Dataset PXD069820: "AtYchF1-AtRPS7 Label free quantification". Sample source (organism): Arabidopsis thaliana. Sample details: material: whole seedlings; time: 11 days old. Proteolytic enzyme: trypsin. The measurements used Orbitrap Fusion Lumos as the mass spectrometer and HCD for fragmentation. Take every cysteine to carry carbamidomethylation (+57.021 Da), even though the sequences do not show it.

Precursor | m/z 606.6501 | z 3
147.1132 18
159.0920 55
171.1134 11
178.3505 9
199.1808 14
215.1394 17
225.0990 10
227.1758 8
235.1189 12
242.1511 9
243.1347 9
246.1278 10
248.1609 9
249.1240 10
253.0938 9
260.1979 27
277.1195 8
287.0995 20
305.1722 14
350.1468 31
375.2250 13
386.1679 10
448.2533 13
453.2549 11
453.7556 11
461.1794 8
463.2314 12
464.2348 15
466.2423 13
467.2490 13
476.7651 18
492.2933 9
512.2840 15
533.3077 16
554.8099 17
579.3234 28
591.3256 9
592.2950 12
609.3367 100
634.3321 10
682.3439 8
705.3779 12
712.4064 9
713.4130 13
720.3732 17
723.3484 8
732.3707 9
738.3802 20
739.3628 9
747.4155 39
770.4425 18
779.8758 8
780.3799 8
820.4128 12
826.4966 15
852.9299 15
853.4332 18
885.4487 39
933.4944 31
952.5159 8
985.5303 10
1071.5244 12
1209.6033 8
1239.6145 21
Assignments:
- y(1), 147.1132
- imm(W), 159.0920
- b(2), 171.1134
- int HS, 225.0990
- int PH, 235.1189
- int GIA, 242.1511
- int FE-CO, 249.1240
- int HD, 253.0938
- y(2), 260.1979
- int FE, 277.1195
- y(5)²⁺, 305.1722
- int PHD, 350.1468
- y(3), 375.2250
- int PHDL, 463.2314
- b(9)²⁺, 467.2490
- b(5), 492.2933
- y(4), 512.2840
- b(6), 579.3234
- y(5)-H2O, 591.3256
- y(5), 609.3367
- y(6)-H2O, 720.3732
- y(12)-H2O²⁺, 723.3484
- y(6), 738.3802
- b(8), 747.4155
- b(14)²⁺, 779.8758
- b(14)²⁺ M+1, 780.3799
- y(15)²⁺, 852.9299
- y(15)²⁺ M+1, 853.4332
- y(7), 885.4487
- b(9), 933.4944
- y(8), 1071.5244
- b(11), 1209.6033
- y(10), 1239.6145
Call: IGIAHSPAWFEPHDLK
Confidence: 99%
Mods: none; Molecular formula: C86H124N22O22; Monoisotopic mass: 1816.9261 Da; Precursor error: +1.3 ppm; Explained intensity: 64%; Cleavages seen: 12 of 15; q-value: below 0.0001; Precursor neutral mass: 1816.928 Da